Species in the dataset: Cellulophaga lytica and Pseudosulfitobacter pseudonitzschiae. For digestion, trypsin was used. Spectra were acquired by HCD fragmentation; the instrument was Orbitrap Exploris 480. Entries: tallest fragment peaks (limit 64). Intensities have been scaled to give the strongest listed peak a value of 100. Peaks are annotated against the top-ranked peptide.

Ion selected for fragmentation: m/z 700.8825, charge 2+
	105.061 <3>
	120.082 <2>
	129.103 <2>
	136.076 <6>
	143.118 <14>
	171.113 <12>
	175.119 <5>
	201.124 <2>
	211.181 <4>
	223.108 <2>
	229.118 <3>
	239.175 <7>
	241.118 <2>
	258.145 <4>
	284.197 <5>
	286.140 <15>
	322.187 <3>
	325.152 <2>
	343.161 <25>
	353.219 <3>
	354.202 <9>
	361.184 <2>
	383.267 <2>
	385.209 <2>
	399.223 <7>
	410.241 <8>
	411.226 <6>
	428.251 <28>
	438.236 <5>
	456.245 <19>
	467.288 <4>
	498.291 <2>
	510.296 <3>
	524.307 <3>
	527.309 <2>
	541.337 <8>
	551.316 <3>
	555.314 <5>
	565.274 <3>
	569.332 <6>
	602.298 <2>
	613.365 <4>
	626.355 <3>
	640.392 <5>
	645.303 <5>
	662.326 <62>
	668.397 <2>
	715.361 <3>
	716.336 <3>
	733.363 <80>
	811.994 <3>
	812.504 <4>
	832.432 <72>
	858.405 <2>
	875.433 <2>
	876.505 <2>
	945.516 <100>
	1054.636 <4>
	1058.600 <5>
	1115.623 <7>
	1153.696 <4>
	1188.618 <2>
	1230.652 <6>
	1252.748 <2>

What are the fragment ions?
y9 at 945.516, y7 at 733.363, y8 at 832.432, y6 at 662.326, a5 at 428.251, b4 at 343.161, b5 at 456.245, b3 at 286.140, a2 at 143.118, b2 at 171.113, a6 at 541.337, y11 at 1115.623, internal LDGI at 399.223, b6 at 569.332, y12 at 1230.652, y10 at 1058.600, y1 at 175.119, y6-NH3 at 645.303, internal GIL at 284.197, b5-H2O at 438.236, a3 at 258.145, y7-NH3 at 716.336, b6-H2O at 551.316, internal LD at 229.118, y5 at 565.274, y3 at 361.184, immonium F at 120.082, b4-H2O at 325.152, internal GILV at 383.267, b7 at 668.397, internal LD-CO at 201.124

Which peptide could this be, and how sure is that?
GLDGILVAPGFGER
Probability correct: 0.99

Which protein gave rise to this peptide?
CTP synthase (pyrG, F0RH17, Cellulophaga lytica), residues 348 to 361.